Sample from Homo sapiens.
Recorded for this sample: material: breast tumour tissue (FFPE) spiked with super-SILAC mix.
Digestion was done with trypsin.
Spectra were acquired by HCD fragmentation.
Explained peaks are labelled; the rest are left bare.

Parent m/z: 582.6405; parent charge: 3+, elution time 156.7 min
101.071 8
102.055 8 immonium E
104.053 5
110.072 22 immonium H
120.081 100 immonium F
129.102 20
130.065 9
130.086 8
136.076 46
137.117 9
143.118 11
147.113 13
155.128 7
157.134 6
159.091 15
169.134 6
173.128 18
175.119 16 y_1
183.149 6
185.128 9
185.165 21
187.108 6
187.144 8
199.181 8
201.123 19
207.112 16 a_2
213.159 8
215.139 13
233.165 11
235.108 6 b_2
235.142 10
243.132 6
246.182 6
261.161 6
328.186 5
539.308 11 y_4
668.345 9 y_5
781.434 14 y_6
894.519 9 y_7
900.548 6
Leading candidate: FSLENNFLLQ[+0.9840]HNIR, good, 90%
PTMs: deamidation on Q10
Chemical formula: C79H120N22O23
Theoretical neutral mass: 1744.8897 Da
Intensity explained: 39%
Organism: Homo sapiens
Observed mass: 1744.900 Da
Order taken from the database: F1-S2, L3-F7, H11-I13